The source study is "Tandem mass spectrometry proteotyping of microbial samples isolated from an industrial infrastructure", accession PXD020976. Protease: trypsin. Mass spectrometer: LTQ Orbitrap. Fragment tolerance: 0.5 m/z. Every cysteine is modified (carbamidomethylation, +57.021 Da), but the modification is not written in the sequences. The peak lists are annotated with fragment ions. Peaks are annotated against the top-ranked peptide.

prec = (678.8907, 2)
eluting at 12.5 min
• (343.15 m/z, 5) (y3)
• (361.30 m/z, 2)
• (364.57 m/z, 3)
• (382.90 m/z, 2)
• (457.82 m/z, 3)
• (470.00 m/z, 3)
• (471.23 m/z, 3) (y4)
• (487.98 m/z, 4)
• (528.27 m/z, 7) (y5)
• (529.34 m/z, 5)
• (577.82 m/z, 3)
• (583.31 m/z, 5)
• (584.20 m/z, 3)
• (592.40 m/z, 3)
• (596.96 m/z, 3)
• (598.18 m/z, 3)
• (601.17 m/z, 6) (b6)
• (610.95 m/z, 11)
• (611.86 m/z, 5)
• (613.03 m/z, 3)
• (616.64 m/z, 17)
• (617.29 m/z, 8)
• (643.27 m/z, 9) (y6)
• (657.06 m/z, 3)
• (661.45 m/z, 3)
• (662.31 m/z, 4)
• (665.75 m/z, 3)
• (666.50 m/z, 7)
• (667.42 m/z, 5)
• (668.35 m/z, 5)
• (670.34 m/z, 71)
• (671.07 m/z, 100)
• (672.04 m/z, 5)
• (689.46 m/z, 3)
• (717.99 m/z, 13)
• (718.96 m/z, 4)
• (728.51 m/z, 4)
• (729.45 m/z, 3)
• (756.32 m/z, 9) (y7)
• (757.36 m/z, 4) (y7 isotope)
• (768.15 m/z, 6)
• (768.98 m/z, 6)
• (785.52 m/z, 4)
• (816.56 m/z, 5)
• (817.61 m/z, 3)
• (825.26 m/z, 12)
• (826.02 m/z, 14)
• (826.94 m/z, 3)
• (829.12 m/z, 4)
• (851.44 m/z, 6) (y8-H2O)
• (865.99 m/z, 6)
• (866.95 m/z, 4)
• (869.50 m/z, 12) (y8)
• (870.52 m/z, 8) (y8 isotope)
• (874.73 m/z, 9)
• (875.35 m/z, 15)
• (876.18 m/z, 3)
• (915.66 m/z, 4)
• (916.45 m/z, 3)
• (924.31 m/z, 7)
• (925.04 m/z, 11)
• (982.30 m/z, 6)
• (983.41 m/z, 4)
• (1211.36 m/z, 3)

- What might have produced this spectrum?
  1. SSAEIIIDGKPVK 99%

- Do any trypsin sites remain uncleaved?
  Missed cleavages: none.

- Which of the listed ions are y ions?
  y3, y4, y5, y6, y7 and y8.

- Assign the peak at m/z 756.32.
  m/z 756.32 is labelled y7, which refers to the last 7 residues (IDGKPVK), charge 1+.